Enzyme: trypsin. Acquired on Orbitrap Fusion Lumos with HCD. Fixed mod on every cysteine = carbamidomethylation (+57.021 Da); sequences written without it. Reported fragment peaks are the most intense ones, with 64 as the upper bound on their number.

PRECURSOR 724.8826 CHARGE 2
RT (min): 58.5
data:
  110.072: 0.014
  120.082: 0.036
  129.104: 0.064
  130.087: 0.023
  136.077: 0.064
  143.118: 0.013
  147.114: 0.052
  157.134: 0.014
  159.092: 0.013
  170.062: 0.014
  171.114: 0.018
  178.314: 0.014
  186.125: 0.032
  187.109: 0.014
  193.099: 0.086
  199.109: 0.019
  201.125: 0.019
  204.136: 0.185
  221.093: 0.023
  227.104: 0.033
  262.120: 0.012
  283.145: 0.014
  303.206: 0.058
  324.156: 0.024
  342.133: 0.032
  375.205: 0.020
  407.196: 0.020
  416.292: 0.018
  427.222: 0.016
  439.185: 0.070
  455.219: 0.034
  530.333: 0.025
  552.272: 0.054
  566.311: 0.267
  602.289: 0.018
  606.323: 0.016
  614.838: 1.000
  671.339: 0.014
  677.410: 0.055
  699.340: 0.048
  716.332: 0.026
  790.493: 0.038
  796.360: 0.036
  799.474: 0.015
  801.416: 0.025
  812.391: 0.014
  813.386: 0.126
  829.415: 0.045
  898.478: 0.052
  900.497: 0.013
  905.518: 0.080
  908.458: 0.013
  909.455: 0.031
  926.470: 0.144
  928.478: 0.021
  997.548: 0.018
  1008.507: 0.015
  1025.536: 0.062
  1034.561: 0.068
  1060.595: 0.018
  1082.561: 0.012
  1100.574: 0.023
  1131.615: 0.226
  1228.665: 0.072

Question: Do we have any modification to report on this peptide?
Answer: None to report.

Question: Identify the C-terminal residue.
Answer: Residue: lysine (K).

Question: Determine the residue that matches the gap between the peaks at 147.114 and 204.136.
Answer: It works out to 57.022, which fits glycine (G) (residue mass 57.021).

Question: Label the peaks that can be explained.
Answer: 147.114: y1, 204.136: y2, 303.206: y3, 416.292: y4, 530.333: y5, 677.410: y6, 790.493: y7, 905.518: y8, 1034.561: y9, 1131.615: y10, 566.311: y10++, 1228.665: y11, 614.838: y11++, 221.093: b2, 129.104: y1-H2O, 130.087: y1-NH3, 186.125: y2-H2O, 187.109: y2-NH3, 606.323: y11-NH3++, 193.099: a2, 199.109: int PE-CO, 227.104: int PE, 262.120: int FN, 324.156: int PPE, 342.133: int PED, 375.205: int IFN, 439.185: int PPED, 455.219: int PEDI, 552.272: int PPEDI, 602.289: int PEDIF, 699.340: int PPEDIF, 716.332: int PEDIFN, 120.082: imm(F), 136.077: imm(Y)

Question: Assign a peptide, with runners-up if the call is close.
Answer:
1. GYPPEDIFNLVGK (near certain, 99%)

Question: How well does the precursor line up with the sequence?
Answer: Referenced to the computed m/z of 724.8746, the error is +11.0 ppm.

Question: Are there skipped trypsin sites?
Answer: No missed cleavages.